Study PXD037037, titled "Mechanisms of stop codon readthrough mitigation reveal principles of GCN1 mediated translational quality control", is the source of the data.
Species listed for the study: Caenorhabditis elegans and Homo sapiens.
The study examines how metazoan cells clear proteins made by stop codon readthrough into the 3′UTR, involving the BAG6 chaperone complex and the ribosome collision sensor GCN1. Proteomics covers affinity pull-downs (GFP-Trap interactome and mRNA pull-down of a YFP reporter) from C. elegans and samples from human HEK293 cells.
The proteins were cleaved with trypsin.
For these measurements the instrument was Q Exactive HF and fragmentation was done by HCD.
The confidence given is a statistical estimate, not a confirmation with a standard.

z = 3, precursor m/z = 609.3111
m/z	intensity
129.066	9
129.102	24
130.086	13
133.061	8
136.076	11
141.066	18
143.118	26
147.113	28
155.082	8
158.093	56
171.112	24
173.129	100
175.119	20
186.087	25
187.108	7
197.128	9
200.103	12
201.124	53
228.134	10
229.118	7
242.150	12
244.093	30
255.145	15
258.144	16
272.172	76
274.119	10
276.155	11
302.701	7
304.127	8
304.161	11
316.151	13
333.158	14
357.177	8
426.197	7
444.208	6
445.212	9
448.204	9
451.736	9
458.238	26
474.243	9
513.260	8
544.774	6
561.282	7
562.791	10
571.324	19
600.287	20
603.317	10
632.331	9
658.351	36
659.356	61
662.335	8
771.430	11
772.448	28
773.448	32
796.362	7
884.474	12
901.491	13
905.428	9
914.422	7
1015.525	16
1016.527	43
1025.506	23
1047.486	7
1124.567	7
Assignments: 129.102 -> y1-18; 130.086 -> y1-17; 147.113 -> y1; 158.093 -> a2; 186.087 -> b2; 200.103 -> internal GAA; 228.134 -> internal GLG; 242.150 -> internal LGA; 258.144 -> y2-18; 276.155 -> y2; 333.158 -> b3; 357.177 -> internal AIGD; 448.204 -> y4; 513.260 -> y10^2+; 561.282 -> y5; 562.791 -> y11^2+; 603.317 -> parent-18^3+; 632.331 -> y6; 662.335 -> y14^2+; 1025.506 -> y10; 1124.567 -> y11
Proposed peptide: NAFGLGAAVGAHQAIGDEK (confidence 99%)
Mods: none | Chemical formula: C79H124N24O26 | Precursor error: -0.2 ppm | Share of listed intensity explained: 27% | Cleavages seen: 10 of 18 | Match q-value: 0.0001 | From protein: VWFA domain-containing protein (CELE_T14B4.3, Q22482) | Organism: Caenorhabditis elegans | Order taken from the database: N1-A2, G4-L5, G6-A8, G10-Q13, G16-D17
Likely co-fragmented peptide: SLDQLSLGEPR, 2+, precursor 607.82. Ions: 175.119 -> y1; 201.124 -> b2; 272.172 -> y2; 316.151 -> b3; 444.208 -> b4; 458.238 -> y4; 571.324 -> y5; 658.351 -> y6